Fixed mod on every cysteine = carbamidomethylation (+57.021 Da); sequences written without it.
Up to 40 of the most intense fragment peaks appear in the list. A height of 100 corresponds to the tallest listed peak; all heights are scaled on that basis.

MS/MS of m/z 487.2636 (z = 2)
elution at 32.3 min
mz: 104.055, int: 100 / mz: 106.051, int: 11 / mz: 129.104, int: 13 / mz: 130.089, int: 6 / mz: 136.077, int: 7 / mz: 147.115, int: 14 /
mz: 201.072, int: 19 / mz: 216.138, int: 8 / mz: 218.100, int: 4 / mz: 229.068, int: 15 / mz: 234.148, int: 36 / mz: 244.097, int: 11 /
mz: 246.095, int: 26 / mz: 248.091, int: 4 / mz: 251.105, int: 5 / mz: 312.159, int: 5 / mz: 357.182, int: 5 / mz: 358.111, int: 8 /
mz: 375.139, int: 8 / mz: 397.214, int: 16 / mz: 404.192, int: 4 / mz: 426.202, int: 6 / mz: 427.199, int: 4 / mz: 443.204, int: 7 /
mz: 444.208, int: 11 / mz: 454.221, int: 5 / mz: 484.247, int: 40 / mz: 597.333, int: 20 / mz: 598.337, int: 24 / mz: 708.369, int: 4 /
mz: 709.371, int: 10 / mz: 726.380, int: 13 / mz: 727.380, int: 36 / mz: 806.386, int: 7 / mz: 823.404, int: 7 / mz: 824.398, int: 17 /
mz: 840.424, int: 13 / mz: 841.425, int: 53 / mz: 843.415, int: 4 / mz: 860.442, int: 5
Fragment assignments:
147.115 → y1 +K
860.442 → y7
130.089 → y1-NH3
843.415 → y7-NH3
Candidates, best first:
* INDISHFK | 90%
Mods: none
Molecular formula: C44H68N12O13
Calculated monoisotopic mass: 972.5029 Da
Precursor mass error: +10.0 ppm
Bonds covered: 2 of 7
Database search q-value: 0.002
Measured neutral mass: 972.513 Da
Order taken from the database: N2-F7

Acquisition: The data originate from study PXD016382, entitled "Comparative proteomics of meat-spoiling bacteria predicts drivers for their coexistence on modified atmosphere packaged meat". Recorded for this sample: material: bacterial cells; medium: meat simulation medium; time: exponential growth phase. Digestion protease: trypsin. The measurements used Q Exactive HF-X as the mass spectrometer and HCD for fragmentation.